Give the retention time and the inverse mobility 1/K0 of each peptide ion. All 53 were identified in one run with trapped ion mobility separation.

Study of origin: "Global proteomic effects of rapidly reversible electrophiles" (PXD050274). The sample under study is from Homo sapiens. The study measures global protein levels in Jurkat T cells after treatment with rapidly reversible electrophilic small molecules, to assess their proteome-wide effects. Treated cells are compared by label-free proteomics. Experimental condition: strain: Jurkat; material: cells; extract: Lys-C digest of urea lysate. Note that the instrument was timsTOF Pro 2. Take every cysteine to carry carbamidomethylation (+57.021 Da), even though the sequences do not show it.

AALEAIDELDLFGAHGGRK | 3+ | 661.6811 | 38.6 min | 0.896
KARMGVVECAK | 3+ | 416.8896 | 14.5 min | 0.733
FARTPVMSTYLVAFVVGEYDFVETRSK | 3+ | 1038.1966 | 52.5 min | 1.225
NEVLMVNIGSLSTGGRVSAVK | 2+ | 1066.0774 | 37.0 min | 1.273
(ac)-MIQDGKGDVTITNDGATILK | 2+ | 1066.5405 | 51.2 min | 1.271
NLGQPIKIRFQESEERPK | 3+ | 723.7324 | 25.8 min | 0.928
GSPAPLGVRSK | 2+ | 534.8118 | 18.1 min | 0.877
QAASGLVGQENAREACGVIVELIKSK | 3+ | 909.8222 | 39.9 min | 1.133
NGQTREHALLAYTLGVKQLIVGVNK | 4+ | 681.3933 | 38.7 min | 0.948
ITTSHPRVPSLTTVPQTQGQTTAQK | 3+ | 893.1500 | 25.2 min | 1.020
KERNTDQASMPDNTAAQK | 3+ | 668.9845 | 14.5 min | 0.800
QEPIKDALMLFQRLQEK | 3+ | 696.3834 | 43.8 min | 0.910
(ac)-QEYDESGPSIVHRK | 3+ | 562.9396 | 21.9 min | 0.771
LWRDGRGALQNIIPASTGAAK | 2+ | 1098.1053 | 31.8 min | 1.185
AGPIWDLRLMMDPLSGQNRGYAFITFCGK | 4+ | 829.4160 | 49.2 min | 1.000
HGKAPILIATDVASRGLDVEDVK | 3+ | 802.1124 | 34.1 min | 1.037
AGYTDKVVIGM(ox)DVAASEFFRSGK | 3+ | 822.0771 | 35.5 min | 1.054
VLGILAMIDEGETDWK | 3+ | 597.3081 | 50.9 min | 0.834
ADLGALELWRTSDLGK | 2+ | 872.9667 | 39.9 min | 1.131
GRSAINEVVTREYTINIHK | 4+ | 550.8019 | 28.1 min | 0.811
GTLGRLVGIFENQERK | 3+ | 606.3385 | 35.1 min | 0.865
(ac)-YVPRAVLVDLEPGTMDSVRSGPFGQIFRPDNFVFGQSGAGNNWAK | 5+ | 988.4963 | 52.4 min | 1.137
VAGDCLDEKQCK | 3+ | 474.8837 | 15.7 min | 0.757
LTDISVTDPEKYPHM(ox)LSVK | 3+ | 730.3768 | 30.0 min | 0.966
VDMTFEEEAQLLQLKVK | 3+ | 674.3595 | 41.3 min | 0.914
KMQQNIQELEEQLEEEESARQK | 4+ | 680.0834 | 34.2 min | 0.873
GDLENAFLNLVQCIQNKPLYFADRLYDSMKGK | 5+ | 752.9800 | 56.1 min | 0.930
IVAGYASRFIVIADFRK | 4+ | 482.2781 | 37.5 min | 0.778
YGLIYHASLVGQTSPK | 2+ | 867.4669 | 30.6 min | 1.101
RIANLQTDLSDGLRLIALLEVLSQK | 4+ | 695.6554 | 56.6 min | 0.918
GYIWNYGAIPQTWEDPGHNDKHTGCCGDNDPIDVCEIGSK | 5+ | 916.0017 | 38.6 min | 0.965
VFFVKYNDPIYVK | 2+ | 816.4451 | 35.3 min | 1.078
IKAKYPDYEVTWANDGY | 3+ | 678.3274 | 32.7 min | 0.837
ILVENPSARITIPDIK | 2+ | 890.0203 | 35.8 min | 1.152
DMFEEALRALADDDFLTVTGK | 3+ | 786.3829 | 56.4 min | 0.984
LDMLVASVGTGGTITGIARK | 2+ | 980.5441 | 36.7 min | 1.252
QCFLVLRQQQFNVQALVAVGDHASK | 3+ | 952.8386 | 40.5 min | 1.136
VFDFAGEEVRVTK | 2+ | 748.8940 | 31.8 min | 1.033
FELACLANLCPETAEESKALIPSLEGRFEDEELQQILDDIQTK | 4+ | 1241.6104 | 53.8 min | 1.088
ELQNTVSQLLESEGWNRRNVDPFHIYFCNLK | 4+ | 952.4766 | 45.8 min | 0.984
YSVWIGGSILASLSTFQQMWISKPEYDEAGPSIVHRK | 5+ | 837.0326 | 48.3 min | 1.018
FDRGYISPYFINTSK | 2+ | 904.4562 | 34.2 min | 1.092
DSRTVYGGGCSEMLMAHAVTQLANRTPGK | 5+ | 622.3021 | 35.5 min | 0.880
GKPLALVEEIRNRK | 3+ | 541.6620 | 26.3 min | 0.805
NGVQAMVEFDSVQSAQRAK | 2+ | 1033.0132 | 30.9 min | 1.252
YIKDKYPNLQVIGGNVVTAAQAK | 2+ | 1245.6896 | 32.8 min | 1.270
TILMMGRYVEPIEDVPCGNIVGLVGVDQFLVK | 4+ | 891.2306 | 51.4 min | 1.078
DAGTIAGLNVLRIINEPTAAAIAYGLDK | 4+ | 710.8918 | 52.5 min | 0.927
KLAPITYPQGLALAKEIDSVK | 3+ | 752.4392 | 38.2 min | 0.999
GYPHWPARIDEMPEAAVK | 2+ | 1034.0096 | 32.4 min | 1.154
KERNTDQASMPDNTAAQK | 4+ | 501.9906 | 14.5 min | 0.751
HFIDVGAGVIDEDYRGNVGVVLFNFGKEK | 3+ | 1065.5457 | 42.6 min | 1.249
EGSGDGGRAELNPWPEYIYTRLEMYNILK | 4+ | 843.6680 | 49.4 min | 1.033